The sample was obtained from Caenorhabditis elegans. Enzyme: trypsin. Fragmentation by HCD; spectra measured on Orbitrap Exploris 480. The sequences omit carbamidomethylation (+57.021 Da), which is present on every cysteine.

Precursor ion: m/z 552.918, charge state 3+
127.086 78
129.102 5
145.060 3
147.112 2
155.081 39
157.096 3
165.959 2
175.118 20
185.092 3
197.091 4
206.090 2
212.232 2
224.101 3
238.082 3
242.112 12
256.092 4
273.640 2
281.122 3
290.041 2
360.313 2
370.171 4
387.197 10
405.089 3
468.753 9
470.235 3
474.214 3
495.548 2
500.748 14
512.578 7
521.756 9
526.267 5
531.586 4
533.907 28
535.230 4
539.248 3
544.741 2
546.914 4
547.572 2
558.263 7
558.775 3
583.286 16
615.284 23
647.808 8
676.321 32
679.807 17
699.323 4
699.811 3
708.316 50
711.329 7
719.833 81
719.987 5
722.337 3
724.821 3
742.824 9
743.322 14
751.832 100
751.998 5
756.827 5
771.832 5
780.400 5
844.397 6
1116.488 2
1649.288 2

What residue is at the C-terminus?
R, that is, arginine.

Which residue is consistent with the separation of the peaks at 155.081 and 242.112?
The gap amounts to 87.031; the matching residue is serine (S) at residue mass 87.032.

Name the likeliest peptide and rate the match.
GPSGENDRPNVM(ox)PDR (prob. 0.99)

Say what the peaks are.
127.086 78 a2
129.102 5 ?
145.060 3 internal SG
147.112 2 ?
155.081 39 b2
157.096 3 internal PS-CO
165.959 2 ?
175.118 20 y1
185.092 3 internal PS
197.091 4 ?
206.090 2 ?
212.232 2 ?
224.101 3 b3-H2O
238.082 3 ?
242.112 12 b3
256.092 4 ?
273.640 2 ?
281.122 3 b4-H2O
290.041 2 ?
360.313 2 ?
370.171 4 y3-NH3
387.197 10 y3
405.089 3 ?
468.753 9 y8-CH4SO++
470.235 3 y4-CH4SO
474.214 3 ?
495.548 2 ?
500.748 14 y8++
512.578 7 ?
521.756 9 ?
526.267 5 y9-CH4SO++
531.586 4 prec-CH4SO+++
533.907 28 y14+++
535.230 4 ?
539.248 3 ?
544.741 2 ?
546.914 4 prec-H2O+++
547.572 2 ?
558.263 7 y9++
558.775 3 ?
583.286 16 y10-CH4SO++
615.284 23 y10++
647.808 8 y11-CH4SO++
676.321 32 y12-CH4SO++
679.807 17 y11++
699.323 4 ?
699.811 3 ?
708.316 50 y12++
711.329 7 ?
719.833 81 y13-CH4SO++
719.987 5 ?
722.337 3 ?
724.821 3 ?
742.824 9 y13-H2O++
743.322 14 y13-NH3++
751.832 100 y13++
751.998 5 ?
756.827 5 ?
771.832 5 ?
780.400 5 y7-CH4SO
844.397 6 y7
1116.488 2 ?
1649.288 2 ?